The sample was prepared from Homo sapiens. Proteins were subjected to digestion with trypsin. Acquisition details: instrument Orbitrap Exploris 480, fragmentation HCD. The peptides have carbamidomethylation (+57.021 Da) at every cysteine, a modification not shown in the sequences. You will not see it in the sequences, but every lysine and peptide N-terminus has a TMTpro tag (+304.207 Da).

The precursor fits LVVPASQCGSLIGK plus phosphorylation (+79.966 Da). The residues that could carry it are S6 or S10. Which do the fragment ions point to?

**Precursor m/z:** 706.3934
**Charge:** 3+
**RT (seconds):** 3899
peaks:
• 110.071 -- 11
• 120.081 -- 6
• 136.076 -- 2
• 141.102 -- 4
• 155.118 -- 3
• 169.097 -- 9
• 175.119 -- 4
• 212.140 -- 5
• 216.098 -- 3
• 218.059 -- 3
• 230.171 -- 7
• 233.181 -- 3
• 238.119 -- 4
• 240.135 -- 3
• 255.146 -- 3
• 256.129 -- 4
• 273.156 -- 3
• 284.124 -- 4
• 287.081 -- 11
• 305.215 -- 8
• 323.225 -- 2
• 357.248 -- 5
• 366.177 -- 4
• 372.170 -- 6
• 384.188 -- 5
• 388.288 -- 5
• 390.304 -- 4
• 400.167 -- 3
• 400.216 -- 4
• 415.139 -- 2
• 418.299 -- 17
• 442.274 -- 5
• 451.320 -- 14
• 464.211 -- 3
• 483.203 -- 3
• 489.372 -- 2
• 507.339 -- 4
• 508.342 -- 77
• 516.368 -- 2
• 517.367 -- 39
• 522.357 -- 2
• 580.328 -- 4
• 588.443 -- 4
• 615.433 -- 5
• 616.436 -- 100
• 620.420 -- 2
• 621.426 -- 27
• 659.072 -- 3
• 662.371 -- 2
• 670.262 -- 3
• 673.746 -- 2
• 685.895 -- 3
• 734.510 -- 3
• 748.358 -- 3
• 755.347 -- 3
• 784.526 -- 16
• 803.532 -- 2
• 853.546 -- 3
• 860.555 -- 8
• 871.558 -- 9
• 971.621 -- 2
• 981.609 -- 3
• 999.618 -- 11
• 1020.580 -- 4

Result: site S10, LVVPASQCGS(ph)LIGK. There is a fit between b6+ at 871.558 and b7+ at 999.618 and S10, and none between b6+ at 871.558 and b7+ at 999.618 and S6.

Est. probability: 0.99
Explained peaks: 451.320 -> y1+ | 508.342 -> y2+ | 621.426 -> y3+ | 734.510 -> y4+ | 418.299 -> b1+ | 517.367 -> b2+ | 616.436 -> b3+ | 784.526 -> b5+ | 871.558 -> b6+ | 999.618 -> b7+ | 803.532 -> y5-H3PO4+ | 860.555 -> y6-H3PO4+ | 1020.580 -> y7-H3PO4+ | 853.546 -> b6-H2O+ | 981.609 -> b7-H2O+ | 390.304 -> a1+ | 489.372 -> a2+ | 588.443 -> a3+ | 971.621 -> a7+ | 141.102 -> internal-PA-CO | 169.097 -> internal-PA | 216.098 -> internal-SQ | 218.059 -> internal-CG | 238.119 -> internal-PAS-H2O | 256.129 -> internal-PAS | 384.188 -> internal-PASQ | 305.215 -> whole tag